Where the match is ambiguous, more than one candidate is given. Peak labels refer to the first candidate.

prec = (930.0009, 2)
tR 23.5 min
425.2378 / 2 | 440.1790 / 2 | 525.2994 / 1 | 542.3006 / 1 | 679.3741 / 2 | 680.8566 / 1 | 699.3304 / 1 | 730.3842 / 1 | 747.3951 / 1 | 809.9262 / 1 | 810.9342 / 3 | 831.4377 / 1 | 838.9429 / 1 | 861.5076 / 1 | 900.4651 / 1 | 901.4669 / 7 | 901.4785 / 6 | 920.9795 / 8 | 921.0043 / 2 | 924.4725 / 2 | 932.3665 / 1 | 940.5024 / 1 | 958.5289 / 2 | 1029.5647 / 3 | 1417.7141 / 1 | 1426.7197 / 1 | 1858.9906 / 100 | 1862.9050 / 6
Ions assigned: 1858.99 (prec), 920.98 (prec-H2O++), 901.48 (y9), 1029.56 (y10), 425.24 (b4-NH3), 958.53 (b9), 730.38 (y7-NH3), 747.40 (y7), 1417.71 (y14), 525.30 (b5-H2O), 940.50 (b9-H2O)
Leading candidate: QILSTDATKPGATSDVVR [toss-up]

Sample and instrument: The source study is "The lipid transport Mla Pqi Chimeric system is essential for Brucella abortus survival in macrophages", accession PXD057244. Taxon: Brucella abortus. Conditions of this sample: material: cell lysate; extract: Strep-tag affinity pull-down of MpcA (MagStrep XT beads). Enzymatic digestion was performed using trypsin. The spectra were recorded on timsTOF Pro.